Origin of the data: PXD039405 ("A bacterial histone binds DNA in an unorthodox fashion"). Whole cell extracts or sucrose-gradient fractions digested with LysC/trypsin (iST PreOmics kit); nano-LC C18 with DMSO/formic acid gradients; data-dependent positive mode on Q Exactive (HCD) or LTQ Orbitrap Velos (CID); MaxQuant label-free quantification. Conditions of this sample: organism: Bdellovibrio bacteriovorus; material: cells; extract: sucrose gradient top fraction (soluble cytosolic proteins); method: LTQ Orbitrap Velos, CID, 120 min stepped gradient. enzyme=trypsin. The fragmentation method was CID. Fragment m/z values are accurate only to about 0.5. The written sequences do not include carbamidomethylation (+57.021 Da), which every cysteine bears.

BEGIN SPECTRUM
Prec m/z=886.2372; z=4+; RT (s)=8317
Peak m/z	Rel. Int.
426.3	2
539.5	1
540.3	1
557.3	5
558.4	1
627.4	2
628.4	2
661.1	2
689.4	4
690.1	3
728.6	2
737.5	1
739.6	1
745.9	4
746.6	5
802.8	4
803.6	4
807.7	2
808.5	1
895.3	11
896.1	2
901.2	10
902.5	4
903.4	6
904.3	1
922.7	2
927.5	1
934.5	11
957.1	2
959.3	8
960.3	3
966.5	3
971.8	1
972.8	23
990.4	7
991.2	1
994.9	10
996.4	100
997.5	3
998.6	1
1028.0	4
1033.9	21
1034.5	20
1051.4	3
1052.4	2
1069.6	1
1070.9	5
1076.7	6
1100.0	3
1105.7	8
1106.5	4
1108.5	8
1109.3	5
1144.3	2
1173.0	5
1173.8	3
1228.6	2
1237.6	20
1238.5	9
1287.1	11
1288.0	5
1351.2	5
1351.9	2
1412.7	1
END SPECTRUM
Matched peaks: 557.3: b5; 558.4: b5 isotope; 627.4: y6; 628.4: b6; 689.4: y13 2+; 745.9: y14 2+; 901.2: y25 3+; 959.3: y18 2+; 994.9: y19 2+; 996.4: y28 3+; 1033.9: y29 3+; 1105.7: y31 3+; 1108.5: y21 2+; 1173.0: y22 2+; 1237.6: y23 2+; 1287.1: y24 2+
Putative IDs:
1. DLSQIADVQVEENLALISLIGNNINHTPGLGKR (90%)
Chemical formula: C153H257N45O51
Monoisotopic mass: 3540.8900 Da
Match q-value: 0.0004
Neutral mass: 3540.920 Da
Order not fixed by the main ion series: D1-L2, S3-Q4, D7-V8, N13-L14, L16-L19, G21-T27, P28-R33